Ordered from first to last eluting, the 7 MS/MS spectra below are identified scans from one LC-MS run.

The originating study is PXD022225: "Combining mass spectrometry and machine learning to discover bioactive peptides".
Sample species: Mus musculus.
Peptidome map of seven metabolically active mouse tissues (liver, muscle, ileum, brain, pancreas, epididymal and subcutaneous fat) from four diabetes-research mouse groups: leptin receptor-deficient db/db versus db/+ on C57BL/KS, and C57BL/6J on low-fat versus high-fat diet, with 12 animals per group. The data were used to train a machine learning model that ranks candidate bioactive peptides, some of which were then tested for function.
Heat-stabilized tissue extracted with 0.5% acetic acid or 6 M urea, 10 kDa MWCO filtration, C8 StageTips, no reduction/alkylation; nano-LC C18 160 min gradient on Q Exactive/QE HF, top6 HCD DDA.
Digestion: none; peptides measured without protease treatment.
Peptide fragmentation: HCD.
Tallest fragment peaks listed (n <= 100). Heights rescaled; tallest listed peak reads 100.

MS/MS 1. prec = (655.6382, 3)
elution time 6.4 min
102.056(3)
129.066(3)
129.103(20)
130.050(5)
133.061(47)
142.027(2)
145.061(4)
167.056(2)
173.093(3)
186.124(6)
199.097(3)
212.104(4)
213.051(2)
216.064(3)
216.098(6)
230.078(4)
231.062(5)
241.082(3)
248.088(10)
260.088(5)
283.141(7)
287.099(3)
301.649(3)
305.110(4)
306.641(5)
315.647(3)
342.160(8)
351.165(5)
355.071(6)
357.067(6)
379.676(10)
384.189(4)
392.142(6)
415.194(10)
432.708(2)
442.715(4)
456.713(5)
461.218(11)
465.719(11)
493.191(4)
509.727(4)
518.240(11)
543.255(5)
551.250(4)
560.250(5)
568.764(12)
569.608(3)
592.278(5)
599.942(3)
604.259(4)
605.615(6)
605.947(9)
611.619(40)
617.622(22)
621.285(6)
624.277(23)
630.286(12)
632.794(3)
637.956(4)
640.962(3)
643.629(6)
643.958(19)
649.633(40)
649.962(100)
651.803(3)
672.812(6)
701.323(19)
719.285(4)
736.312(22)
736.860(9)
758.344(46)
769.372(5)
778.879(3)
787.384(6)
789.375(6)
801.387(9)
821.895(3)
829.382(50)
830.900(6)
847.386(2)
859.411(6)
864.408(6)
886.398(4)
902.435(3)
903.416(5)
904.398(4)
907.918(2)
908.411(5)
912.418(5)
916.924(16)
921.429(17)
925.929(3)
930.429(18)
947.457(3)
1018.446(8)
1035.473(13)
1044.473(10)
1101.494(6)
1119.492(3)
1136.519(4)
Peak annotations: {"133.061": "y1 +N", "248.088": "y2 +D", "305.110": "y3 +G", "392.142": "y4 +S", "493.191": "y5 +T", "621.285": "y6 +K", "736.312": "y7 +D", "864.408": "y8 +K", "432.708": "y8 2+", "921.429": "y9 +G", "461.218": "y9 2+", "1035.473": "y10 +N", "518.240": "y10 2+", "1136.519": "y11 +T", "568.764": "y11 2+", "632.794": "y13 2+ +GA", "569.608": "y17 3+", "130.050": "b1 +[+42.0106]-S", "415.194": "b3 +ER", "543.255": "b4 +Q", "630.286": "b5 +S", "315.647": "b5 2+", "701.323": "b6 +A", "351.165": "b6 2+", "758.344": "b7 +G", "379.676": "b7 2+", "829.382": "b8 +A", "930.429": "b9 +T", "465.719": "b9 2+", "1044.473": "b10 +N", "1101.494": "b11 +G", "551.250": "b11 2+", "672.812": "b13 2+ +KD", "736.860": "b14 2+ +K", "787.384": "b15 2+ +T", "830.900": "b16 2+ +S", "859.411": "b17 2+ +G", "916.924": "b18 2+ +D", "230.078": "y2-H2O", "231.062": "y2-NH3", "287.099": "y3-H2O", "604.259": "y6-NH3", "719.285": "y7-NH3", "847.386": "y8-NH3", "903.416": "y9-H2O", "904.398": "y9-NH3", "1018.446": "y10-NH3", "509.727": "y10-NH3 2+", "1119.492": "y11-NH3", "560.250": "y11-NH3 2+", "624.277": "y13-NH3 2+", "241.082": "b2-H2O", "199.097": "b3-H2O 2+", "306.641": "b5-H2O 2+", "342.160": "b6-H2O 2+", "912.418": "b9-H2O", "456.713": "b9-H2O 2+", "821.895": "b16-H2O 2+", "907.918": "b18-H2O 2+", "908.411": "b18-NH3 2+", "102.056": "a1", "801.387": "a8", "902.435": "a9", "649.633": "prec-H2O 3+", "649.962": "prec-NH3 3+", "129.066": "internal AG", "145.061": "internal SG", "173.093": "internal AT", "186.124": "internal GK", "216.098": "internal QS", "260.088": "internal SGD"}
First choice: [+42.0106]-SERQSAGATNGKDKTSGDN
Conf.: 99%
Modifications: acetylation on the N-terminus | Precursor mass error: +4.9 ppm | Protein's organism: Mus musculus

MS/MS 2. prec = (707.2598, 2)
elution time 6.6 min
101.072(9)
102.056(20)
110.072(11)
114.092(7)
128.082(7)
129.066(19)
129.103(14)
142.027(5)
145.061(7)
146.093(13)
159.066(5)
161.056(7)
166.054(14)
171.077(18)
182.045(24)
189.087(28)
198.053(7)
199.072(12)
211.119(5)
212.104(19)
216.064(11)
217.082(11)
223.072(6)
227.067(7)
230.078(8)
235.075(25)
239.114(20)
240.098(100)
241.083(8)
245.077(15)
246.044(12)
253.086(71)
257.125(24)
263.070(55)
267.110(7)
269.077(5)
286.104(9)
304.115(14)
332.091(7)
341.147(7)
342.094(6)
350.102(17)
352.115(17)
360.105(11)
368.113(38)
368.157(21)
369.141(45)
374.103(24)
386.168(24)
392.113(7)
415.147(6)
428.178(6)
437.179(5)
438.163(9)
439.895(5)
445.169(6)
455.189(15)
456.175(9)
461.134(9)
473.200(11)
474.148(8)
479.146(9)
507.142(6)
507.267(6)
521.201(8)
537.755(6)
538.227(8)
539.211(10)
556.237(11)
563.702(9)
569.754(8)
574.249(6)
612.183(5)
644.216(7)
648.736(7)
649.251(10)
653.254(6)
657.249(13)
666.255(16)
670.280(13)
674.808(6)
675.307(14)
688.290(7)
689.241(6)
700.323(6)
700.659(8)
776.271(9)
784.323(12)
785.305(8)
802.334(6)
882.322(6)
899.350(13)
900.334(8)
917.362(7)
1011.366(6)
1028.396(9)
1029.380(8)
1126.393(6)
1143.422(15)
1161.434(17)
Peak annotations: {"253.086": "y2 +M[+15.9949]S", "368.113": "y3 +D", "612.183": "y5 +DE", "257.125": "b2 +QQ", "386.168": "b3 +E", "473.200": "b4 +S", "574.249": "b5 +T", "688.290": "b6 +N", "802.334": "b7 +N", "917.362": "b8 +D", "1161.434": "b10 +ED", "189.087": "y2-CH4SO", "235.075": "y2-H2O", "304.115": "y3-CH4SO", "350.102": "y3-H2O", "479.146": "y4-H2O", "776.271": "y7-CH4SO", "239.114": "b2-H2O", "240.098": "b2-NH3", "368.157": "b3-H2O", "369.141": "b3-NH3", "455.189": "b4-H2O", "456.175": "b4-NH3", "556.237": "b5-H2O", "670.280": "b6-H2O", "784.323": "b7-H2O", "785.305": "b7-NH3", "899.350": "b8-H2O", "900.334": "b8-NH3", "1028.396": "b9-H2O", "1029.380": "b9-NH3", "1143.422": "b10-H2O", "101.072": "a1", "199.072": "internal ES-H2O", "217.082": "internal ES", "227.067": "internal DE-H2O", "230.078": "internal ND", "245.077": "internal DE", "263.070": "internal DM[+15.9949]", "342.094": "internal DED-H2O", "360.105": "internal DED", "374.103": "internal EDM[+15.9949]-H2O", "392.113": "internal EDM[+15.9949]", "445.169": "internal TNND", "474.148": "internal NDED", "507.142": "internal DEDM[+15.9949]", "102.056": "E immonium"}
First choice: QQESTNNDEDM[+15.9949]S
Conf.: 99%
Modifications: oxidation on M11 | Precursor mass error: +3.7 ppm | Protein's organism: Mus musculus

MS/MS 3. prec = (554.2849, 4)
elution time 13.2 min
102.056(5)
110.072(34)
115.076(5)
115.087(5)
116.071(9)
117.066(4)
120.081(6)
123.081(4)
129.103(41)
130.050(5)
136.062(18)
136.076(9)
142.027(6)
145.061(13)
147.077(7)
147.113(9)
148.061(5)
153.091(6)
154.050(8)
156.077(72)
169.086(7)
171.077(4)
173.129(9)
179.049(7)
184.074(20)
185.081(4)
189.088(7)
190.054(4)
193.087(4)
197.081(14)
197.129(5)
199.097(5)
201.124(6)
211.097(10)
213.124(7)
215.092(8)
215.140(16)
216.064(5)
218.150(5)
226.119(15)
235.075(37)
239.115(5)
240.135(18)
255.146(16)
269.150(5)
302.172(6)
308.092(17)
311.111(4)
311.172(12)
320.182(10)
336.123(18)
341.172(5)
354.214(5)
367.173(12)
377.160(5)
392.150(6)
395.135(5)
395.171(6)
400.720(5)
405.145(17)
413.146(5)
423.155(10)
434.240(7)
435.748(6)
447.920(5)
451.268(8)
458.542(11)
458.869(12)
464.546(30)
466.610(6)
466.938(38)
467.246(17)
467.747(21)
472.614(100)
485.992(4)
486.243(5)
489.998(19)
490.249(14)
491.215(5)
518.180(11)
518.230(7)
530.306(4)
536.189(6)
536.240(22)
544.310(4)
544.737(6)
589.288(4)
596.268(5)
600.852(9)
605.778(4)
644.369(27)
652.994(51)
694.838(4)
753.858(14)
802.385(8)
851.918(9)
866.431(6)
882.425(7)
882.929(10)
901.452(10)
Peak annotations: {"156.077": "y1 +H", "255.146": "y2 +V", "354.214": "y3 +V", "451.268": "y4 +P", "694.838": "y12 2+", "802.385": "y14 2+ +SQ", "866.431": "y15 2+ +K", "652.994": "y17 3+ +PQ", "489.998": "y17 4+", "145.061": "b2 +GS", "882.425": "b16 2+", "589.288": "y10-NH3 2+", "240.135": "b3-H2O", "117.066": "a2", "311.172": "internal NPV", "102.056": "E immonium", "110.072": "H immonium", "490.249": "y17 4+ M+1", "882.929": "b16 2+ M+1"}
First choice: GSLPQKSQHGRTQDENPVVH
Conf.: 90%
Modifications: none | Precursor mass error: +7.6 ppm | Protein's organism: Mus musculus

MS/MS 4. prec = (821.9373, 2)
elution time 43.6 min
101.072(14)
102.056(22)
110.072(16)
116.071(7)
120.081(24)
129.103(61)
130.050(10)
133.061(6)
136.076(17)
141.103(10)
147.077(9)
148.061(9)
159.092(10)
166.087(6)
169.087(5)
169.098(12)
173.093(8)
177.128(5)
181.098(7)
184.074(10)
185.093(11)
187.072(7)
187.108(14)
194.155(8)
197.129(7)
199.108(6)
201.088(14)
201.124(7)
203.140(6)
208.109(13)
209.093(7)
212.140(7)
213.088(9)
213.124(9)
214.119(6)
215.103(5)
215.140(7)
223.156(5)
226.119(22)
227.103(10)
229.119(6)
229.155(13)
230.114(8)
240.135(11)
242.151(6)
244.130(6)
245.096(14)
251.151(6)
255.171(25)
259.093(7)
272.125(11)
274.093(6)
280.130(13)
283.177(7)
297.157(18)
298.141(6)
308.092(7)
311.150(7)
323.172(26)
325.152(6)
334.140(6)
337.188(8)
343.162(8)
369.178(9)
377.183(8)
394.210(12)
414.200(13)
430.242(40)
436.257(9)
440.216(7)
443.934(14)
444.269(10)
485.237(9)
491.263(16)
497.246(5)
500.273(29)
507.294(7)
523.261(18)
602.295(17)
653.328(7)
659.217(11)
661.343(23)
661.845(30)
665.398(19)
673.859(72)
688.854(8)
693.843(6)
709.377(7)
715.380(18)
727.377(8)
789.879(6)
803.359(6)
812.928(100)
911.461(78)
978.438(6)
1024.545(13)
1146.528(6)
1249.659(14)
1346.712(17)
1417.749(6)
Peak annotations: {"430.242": "y4", "727.377": "y7 +PAE", "911.461": "y9 +PS", "1024.545": "y10 +L", "1249.659": "y12 +PQ", "1346.712": "y13 +P", "673.859": "y13 2+", "1417.749": "y14 +A", "709.377": "y14 2+", "226.119": "b2 +QP", "297.157": "b3 +A", "394.210": "b4 +P", "491.263": "b5 +P", "208.109": "b2-H2O", "209.093": "b2-NH3", "280.130": "b3-NH3", "377.183": "b4-NH3", "602.295": "b6-NH3", "715.380": "b7-NH3", "101.072": "a1", "812.928": "prec-H2O 2+", "298.141": "internal PAE", "323.172": "internal PPQ", "436.257": "internal PPQL", "102.056": "E immonium"}
First choice: QPAPPQLPSPAEPRSA
Conf.: 99%
Modifications: none | Precursor mass error: +7.7 ppm | Protein's organism: Mus musculus

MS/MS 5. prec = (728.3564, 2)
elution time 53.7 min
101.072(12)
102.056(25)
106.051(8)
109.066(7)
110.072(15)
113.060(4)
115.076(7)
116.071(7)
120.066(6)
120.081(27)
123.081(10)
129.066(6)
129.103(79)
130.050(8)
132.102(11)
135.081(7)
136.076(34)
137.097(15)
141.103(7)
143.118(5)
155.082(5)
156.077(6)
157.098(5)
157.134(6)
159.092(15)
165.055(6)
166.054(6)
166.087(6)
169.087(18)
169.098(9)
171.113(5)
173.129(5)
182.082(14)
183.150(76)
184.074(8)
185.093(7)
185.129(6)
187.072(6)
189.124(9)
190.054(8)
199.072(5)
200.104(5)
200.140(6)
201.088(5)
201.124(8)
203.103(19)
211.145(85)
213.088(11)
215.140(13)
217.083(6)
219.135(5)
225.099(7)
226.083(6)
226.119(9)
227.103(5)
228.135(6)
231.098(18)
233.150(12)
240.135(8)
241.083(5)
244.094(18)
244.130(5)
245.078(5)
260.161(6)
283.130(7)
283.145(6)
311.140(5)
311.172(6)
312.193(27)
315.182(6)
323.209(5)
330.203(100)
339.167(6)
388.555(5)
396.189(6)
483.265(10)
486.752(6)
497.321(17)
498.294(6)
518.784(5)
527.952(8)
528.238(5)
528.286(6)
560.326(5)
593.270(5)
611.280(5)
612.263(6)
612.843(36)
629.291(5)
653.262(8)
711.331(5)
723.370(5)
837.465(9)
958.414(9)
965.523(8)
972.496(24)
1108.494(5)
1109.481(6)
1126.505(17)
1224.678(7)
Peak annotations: {"120.066": "y1 +T", "233.150": "y2 +L", "330.203": "y3 +P", "498.294": "y5 +PA", "244.094": "b2 +EN", "629.291": "b7", "958.414": "b10 +VDD", "1126.505": "b12 +PA", "215.140": "y2-H2O", "312.193": "y3-H2O", "226.083": "b2-H2O", "339.167": "b3-H2O", "396.189": "b4-H2O", "611.280": "b7-H2O", "612.263": "b7-NH3", "711.331": "b8-NH3", "1108.494": "b12-H2O", "1109.481": "b12-NH3", "102.056": "a1", "228.135": "internal LGG"}
First choice: ENLGGSAVDDPAPLT
Conf.: 90%
Modifications: none | Precursor mass error: +6.4 ppm | Protein's organism: Mus musculus

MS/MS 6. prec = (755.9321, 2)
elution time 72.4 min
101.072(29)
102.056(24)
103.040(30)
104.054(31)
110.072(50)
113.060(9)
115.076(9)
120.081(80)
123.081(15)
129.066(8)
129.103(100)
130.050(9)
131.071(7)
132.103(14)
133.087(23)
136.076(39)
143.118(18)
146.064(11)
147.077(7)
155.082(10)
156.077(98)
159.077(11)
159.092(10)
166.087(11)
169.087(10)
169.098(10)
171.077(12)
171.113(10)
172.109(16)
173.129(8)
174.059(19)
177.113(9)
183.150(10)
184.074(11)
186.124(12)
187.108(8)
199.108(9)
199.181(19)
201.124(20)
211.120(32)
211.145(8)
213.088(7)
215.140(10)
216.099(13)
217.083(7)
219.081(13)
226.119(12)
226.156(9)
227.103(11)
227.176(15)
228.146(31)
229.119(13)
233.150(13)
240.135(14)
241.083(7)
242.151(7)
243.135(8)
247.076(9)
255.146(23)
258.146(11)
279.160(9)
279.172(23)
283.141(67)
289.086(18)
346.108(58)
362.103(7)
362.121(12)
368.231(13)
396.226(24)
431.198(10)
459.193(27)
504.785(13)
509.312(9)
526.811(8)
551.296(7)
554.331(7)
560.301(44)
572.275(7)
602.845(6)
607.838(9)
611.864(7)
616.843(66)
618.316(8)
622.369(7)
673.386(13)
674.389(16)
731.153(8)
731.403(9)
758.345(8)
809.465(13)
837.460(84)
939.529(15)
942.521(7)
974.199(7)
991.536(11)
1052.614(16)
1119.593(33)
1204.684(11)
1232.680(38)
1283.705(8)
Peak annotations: {"166.087": "y1 +F", "279.172": "y2 +I", "674.389": "y6", "1283.705": "y12", "228.146": "b2 +AR", "622.369": "b6", "837.460": "b8 +SQ", "991.536": "b10 +PG", "1119.593": "b11 +Q", "560.301": "b11 2+", "1232.680": "b12 +L", "616.843": "b12 2+", "673.386": "b13 2+ +I", "211.120": "b2-NH3", "551.296": "b11-H2O 2+", "607.838": "b12-H2O 2+", "809.465": "a8", "1204.684": "a12", "283.141": "internal QPG", "396.226": "internal PGQL", "509.312": "internal PGQLI", "101.072": "Q immonium", "120.081": "F immonium"}
First choice: ARPPSLSQPGQLIF
Conf.: 90%
Modifications: none | Precursor mass error: +12.8 ppm | Protein's organism: Mus musculus

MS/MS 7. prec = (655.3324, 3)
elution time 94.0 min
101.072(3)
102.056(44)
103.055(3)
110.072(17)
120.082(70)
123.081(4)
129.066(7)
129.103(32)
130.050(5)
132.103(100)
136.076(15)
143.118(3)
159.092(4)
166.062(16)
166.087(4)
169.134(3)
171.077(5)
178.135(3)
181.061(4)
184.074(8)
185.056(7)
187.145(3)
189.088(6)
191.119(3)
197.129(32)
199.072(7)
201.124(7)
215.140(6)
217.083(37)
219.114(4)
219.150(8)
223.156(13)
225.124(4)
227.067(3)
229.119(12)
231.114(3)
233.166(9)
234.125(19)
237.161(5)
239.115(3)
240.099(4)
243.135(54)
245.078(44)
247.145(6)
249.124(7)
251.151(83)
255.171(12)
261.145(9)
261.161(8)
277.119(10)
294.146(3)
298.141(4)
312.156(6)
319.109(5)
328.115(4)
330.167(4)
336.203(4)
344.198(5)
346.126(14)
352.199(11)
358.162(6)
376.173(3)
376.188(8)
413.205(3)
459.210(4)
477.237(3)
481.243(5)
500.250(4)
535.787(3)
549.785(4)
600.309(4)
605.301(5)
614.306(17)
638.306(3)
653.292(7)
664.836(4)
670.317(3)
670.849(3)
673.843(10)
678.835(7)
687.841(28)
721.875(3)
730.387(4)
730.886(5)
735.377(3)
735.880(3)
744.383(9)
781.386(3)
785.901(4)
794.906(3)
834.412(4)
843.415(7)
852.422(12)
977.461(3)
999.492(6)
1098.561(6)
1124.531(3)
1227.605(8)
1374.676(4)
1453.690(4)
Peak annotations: {"132.103": "y1 +I", "261.145": "y2 +E", "376.173": "y3 +D", "251.151": "b2 +LH", "352.199": "b3 +T", "481.243": "b4 +E", "653.292": "b6 +GD", "781.386": "b7 +K", "852.422": "b8 +A", "999.492": "b9 +F", "500.250": "b9 2+", "1098.561": "b10 +V", "549.785": "b10 2+", "1227.605": "b11 +E", "614.306": "b11 2+", "1374.676": "b12 +F", "687.841": "b12 2+", "744.383": "b13 2+ +L", "794.906": "b14 2+ +T", "243.135": "y2-H2O", "358.162": "y3-H2O", "459.210": "y4-H2O", "834.412": "b8-H2O", "605.301": "b11-H2O 2+", "678.835": "b12-H2O 2+", "735.377": "b13-H2O 2+", "785.901": "b14-H2O 2+", "843.415": "b15-H2O 2+", "223.156": "a2", "187.145": "internal LT-CO", "189.088": "internal TD-CO", "191.119": "internal AF-CO", "197.129": "internal LT-H2O", "199.072": "internal TD-H2O", "201.124": "internal VE-CO", "215.140": "internal LT", "217.083": "internal TD", "219.114": "internal AF", "219.150": "internal FV-CO", "227.067": "internal DE-H2O", "229.119": "internal VE", "233.166": "internal FL-CO", "239.115": "internal HT", "245.078": "internal DE", "247.145": "internal FV", "249.124": "internal EF-CO", "261.161": "internal FL", "277.119": "internal EF", "312.156": "internal LTD-H2O", "328.115": "internal TDE-H2O", "330.167": "internal LTD", "346.126": "internal TDE", "376.188": "internal FVE", "477.237": "internal FLTD", "102.056": "E immonium", "110.072": "H immonium", "120.082": "F immonium", "735.880": "b13-H2O 2+ M+1"}
First choice: LHTEGDKAFVEFLTDEI
Conf.: 99%
Modifications: none | Precursor mass error: +9.1 ppm | Protein's organism: Mus musculus